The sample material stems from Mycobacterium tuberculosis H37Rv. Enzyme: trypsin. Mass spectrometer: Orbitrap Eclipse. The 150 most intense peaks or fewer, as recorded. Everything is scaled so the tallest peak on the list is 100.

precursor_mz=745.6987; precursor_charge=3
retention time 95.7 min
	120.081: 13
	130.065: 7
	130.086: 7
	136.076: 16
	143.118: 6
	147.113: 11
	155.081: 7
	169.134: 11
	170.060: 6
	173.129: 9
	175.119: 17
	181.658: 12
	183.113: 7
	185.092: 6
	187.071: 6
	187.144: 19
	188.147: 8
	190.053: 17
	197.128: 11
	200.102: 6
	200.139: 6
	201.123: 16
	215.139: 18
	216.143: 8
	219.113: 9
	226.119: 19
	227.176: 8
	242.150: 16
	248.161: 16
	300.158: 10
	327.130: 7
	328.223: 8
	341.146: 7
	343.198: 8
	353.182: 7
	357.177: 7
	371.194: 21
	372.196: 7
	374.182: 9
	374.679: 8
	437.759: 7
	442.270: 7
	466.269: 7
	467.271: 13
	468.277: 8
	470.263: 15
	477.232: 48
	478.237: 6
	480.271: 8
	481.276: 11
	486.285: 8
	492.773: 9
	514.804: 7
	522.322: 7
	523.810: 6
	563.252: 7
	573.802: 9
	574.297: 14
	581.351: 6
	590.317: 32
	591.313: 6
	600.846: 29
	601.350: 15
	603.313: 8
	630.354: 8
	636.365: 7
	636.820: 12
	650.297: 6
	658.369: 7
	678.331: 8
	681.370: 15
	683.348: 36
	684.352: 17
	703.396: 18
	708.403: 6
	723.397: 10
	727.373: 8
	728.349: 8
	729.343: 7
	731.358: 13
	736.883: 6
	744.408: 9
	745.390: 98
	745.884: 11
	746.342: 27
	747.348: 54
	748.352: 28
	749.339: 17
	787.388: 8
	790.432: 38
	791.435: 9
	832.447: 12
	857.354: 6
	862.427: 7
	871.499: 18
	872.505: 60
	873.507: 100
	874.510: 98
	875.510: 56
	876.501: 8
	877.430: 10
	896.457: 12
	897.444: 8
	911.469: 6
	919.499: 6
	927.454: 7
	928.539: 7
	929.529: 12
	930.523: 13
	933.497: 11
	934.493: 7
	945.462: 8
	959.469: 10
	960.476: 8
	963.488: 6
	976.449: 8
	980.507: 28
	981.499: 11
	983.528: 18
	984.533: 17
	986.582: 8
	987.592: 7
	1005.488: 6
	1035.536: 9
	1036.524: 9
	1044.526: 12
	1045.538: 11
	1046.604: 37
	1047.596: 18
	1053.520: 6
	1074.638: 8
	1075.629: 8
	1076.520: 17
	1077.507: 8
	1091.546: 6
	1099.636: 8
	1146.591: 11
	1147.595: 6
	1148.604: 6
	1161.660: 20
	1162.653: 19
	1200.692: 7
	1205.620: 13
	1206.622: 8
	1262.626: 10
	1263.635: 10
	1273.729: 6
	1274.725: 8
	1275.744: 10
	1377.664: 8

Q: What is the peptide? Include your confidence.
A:
* AGIEVTDTADGPQW(kyn)SLLGGDTK (high)

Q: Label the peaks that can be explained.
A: 147.11 = y1, 248.16 = y2, 477.23 = y5, 590.32 = y6, 703.40 = y7, 790.43 = y8, 980.51 = y9, 1205.62 = y11, 603.31 = y11^2+, 1262.63 = y12, 1377.66 = y13, 242.15 = b3, 371.19 = b4, 470.26 = b5, 787.39 = b8, 130.09 = y1-17, 343.20 = y7-18^2+, 963.49 = y9-17, 1091.55 = y10-17, 353.18 = b4-18, 442.27 = a5, 300.16 = int. GIE, 341.15 = int. ADGP, 372.20 = b4 isotope, 478.24 = y5 isotope, 791.44 = y8 isotope, 1206.62 = y11 isotope, 1263.64 = y12 isotope

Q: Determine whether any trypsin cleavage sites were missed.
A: Count: 0.